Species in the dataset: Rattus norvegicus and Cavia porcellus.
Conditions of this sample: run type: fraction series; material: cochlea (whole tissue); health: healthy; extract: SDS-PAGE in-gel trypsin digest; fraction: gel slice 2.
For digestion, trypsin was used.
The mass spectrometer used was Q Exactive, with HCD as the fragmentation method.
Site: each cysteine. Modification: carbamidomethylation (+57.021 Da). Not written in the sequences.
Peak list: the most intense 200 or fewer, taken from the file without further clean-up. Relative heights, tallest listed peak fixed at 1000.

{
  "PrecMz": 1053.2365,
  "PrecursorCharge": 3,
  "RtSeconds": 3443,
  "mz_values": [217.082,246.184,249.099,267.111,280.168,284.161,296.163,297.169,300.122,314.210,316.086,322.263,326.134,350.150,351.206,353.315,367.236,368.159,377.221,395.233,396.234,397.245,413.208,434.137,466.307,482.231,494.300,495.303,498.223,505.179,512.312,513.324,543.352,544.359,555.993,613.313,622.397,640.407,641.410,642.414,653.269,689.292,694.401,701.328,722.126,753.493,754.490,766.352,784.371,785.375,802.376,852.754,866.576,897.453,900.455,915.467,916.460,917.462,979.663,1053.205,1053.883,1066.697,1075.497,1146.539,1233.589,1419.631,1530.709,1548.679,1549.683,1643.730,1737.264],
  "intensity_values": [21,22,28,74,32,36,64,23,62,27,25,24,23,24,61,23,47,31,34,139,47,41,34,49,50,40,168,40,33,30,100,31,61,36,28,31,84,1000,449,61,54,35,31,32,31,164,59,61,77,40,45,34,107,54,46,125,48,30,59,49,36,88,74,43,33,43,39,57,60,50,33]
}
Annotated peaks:
m/z 217.082: int(SE)
m/z 246.184: y(2)
m/z 249.099: b(2)-H2O
m/z 267.111: b(2)
m/z 296.163: int(PPT)
m/z 297.169: int(PPT) iso1
m/z 314.210: int(SLL)
m/z 350.150: b(3)-H2O
m/z 368.159: b(3)
m/z 395.233: int(PPTV)
m/z 396.234: int(PPTV) iso1
m/z 397.245: int(PTVV)
m/z 434.137: int(CASD)
m/z 494.300: int(PPTVV)
m/z 495.303: int(PPTVV) iso1
m/z 543.352: y(5)
m/z 544.359: y(5) iso1
m/z 622.397: y(6)-H2O
m/z 640.407: y(6)
m/z 641.410: y(6) iso1
m/z 642.414: y(6) iso2
m/z 689.292: b(6)
m/z 753.493: y(7)
m/z 754.490: y(7) iso1
m/z 784.371: b(7)-H2O
m/z 785.375: b(7)-H2O iso1
m/z 802.376: b(7)
m/z 866.576: y(8)
m/z 897.453: b(8)-H2O
m/z 915.467: b(8)
m/z 979.663: y(9)
m/z 1066.697: y(10)
m/z 1075.497: b(9)
m/z 1146.539: b(10)
m/z 1419.631: b(13)
m/z 1548.679: b(14)
m/z 1549.683: b(14) iso1
Rank 1: EHTFSSLLCASDAELSETLSLLLPPTVVK, 99%
Formula: C140H229N33O47S; Matched intensity: 73%; Bond coverage: 16 of 28